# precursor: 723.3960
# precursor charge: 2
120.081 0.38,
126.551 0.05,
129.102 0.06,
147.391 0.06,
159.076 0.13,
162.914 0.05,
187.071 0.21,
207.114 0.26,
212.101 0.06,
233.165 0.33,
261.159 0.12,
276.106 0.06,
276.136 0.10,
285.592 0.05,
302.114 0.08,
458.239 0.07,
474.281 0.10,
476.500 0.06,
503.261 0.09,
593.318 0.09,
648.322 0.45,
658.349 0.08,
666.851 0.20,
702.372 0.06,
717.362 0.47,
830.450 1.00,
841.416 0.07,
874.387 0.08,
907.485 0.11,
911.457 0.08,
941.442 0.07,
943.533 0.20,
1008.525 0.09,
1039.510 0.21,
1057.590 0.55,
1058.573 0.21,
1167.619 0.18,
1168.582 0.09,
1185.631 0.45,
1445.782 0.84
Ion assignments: [(474.281, "y4"), (717.362, "y6"), (830.450, "y7"), (943.533, "y8"), (1057.590, "y9"), (1185.631, "y10"), (593.318, "y10++"), (666.851, "y11++"), (261.159, "b2"), (503.261, "b4"), (129.102, "y1-H2O"), (1167.619, "y10-H2O"), (658.349, "y11-NH3++"), (233.165, "a2"), (1445.782, "p"), (159.076, "internal EG-CO"), (187.071, "internal EG"), (276.136, "internal FQ"), (120.081, "Imm-F")]
What it could be: {"IFQNIINEGNRK": "secure, 99%"}
PTMs: none | Theoretical neutral mass: 1444.7787 Da | Precursor mass error: -0.8 ppm | Explained intensity: 71% | Bond coverage: 7 of 11 | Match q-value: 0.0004 | From protein: Ras GTPase-activating-like protein IQGAP1 (LOC113496366, A0A7E5VSN3) | Species: Trichoplusia ni | Precursor neutral mass: 1444.777 Da | Order not fixed by the main ion series: N7-E8, G9-K12

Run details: Species in the dataset: Spodoptera frugiperda and Trichoplusia ni. Sample conditions: strain: High Five; material: cells; extract: tryptic peptides, high pH reversed-phase prefractionated; method: MaxQuant Andromeda peak list, HCD FTMS. Cleavage enzyme: trypsin. Fragment m/z values are singly charged equivalents where a charge could be assigned, and as recorded otherwise.